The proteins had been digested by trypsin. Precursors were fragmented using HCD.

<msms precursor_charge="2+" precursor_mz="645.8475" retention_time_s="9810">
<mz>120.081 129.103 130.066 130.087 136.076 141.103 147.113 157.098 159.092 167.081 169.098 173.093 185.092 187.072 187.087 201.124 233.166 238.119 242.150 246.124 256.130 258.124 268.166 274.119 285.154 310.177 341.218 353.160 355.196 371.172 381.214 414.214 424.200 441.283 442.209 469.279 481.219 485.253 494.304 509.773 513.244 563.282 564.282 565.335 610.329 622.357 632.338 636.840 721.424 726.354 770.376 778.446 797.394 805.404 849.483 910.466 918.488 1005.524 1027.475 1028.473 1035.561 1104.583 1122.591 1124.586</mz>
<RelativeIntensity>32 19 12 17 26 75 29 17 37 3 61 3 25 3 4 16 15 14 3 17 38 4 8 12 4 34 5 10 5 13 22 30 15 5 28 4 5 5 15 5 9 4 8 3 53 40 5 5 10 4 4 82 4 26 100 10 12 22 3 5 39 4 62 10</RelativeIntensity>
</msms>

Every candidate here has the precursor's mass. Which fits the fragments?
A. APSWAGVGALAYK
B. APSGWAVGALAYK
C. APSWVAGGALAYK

A
The b and y ions that match come to 18 for A, 15 for B and 16 for C.

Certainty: almost certain
Assigned peaks:
* 129.103 = y1-H2O
* 130.087 = y1-NH3
* 136.076 = immonium Y
* 141.103 = a2
* 147.113 = y1
* 157.098 = internal GV
* 159.092 = immonium W
* 167.081 = internal PS-H2O
* 169.098 = b2
* 185.092 = internal PS
* 238.119 = b3-H2O
* 242.150 = internal GAL
* 246.124 = internal SW-CO
* 256.130 = b3
* 258.124 = internal WA
* 274.119 = internal SW
* 285.154 = internal AGVG
* 310.177 = y2
* 341.218 = internal VGAL
* 353.160 = internal PSW-H2O
* 371.172 = internal PSW
* 381.214 = y3
* 414.214 = a4
* 424.200 = b4-H2O
* 442.209 = b4
* 485.253 = a5
* 494.304 = y4
* 509.773 = y10-NH3²⁺
* 513.244 = b5
* 565.335 = y5
* 610.329 = y12²⁺
* 622.357 = y6
* 636.840 = parent-H2O²⁺
* 721.424 = y7
* 726.354 = b8
* 778.446 = y8
* 797.394 = b9
* 849.483 = y9
* 1035.561 = y10
* 1104.583 = y11-H2O
* 1122.591 = y11